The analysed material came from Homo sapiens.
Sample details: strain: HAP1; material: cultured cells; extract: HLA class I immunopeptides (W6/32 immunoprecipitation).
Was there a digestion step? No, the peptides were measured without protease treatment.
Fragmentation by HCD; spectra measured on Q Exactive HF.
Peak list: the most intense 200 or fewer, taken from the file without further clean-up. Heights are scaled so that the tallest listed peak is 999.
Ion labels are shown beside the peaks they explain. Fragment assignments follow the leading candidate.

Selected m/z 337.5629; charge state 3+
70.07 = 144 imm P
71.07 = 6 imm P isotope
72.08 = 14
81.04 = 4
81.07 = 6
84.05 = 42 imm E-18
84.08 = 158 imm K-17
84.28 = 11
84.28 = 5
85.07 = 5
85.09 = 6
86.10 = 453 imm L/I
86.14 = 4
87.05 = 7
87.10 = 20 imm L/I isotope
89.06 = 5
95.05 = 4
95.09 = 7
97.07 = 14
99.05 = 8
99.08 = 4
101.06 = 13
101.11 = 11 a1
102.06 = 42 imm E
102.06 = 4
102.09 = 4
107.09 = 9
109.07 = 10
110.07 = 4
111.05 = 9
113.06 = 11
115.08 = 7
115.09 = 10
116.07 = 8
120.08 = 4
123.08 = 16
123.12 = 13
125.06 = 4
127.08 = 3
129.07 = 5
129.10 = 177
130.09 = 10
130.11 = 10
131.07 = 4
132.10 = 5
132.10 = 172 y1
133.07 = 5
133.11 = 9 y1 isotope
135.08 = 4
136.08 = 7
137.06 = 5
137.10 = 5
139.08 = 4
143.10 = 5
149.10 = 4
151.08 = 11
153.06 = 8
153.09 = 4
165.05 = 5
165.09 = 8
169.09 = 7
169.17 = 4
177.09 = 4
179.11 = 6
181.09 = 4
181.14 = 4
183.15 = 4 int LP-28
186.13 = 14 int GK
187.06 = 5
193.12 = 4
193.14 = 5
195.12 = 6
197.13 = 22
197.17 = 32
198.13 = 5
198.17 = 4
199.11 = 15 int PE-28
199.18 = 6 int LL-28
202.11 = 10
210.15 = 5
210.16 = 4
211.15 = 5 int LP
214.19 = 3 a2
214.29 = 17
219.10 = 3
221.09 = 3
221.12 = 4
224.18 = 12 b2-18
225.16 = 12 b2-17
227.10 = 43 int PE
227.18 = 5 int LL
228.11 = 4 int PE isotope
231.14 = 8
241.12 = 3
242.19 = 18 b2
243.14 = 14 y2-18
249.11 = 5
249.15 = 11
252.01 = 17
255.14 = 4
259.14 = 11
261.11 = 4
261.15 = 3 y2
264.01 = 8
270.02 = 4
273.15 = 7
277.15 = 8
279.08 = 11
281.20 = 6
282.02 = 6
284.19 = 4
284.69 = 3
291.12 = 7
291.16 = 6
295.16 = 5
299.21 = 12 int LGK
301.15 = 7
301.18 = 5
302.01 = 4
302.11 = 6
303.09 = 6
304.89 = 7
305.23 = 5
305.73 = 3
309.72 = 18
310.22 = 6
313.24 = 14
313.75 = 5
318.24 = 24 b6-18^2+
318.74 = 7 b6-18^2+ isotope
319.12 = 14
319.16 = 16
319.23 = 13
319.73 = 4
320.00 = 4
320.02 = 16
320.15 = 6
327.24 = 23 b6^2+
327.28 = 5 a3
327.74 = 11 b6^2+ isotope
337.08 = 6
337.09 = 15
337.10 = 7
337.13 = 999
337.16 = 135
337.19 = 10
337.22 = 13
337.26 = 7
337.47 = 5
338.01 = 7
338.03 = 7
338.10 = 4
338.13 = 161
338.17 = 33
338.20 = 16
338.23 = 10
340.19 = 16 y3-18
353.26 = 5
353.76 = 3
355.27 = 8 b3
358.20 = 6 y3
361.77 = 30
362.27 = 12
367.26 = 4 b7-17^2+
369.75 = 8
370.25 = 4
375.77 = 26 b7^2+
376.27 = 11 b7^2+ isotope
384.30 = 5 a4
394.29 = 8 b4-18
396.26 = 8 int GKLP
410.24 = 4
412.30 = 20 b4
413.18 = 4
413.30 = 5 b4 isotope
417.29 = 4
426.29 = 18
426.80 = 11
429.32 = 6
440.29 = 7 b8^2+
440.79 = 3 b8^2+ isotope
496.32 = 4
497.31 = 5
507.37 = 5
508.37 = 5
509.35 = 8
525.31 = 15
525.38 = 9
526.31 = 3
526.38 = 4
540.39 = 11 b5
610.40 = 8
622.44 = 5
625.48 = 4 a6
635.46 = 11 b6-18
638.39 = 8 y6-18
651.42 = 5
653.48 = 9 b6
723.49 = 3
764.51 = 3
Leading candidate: KLLGKLPEL
Match probability: 0.99
Mods: none | Explained intensity: 36% | Bond coverage: 7 of 8 | Taxon: Homo sapiens | Measured neutral mass: 1009.667 Da | Residues whose order the peaks leave open: K1-L2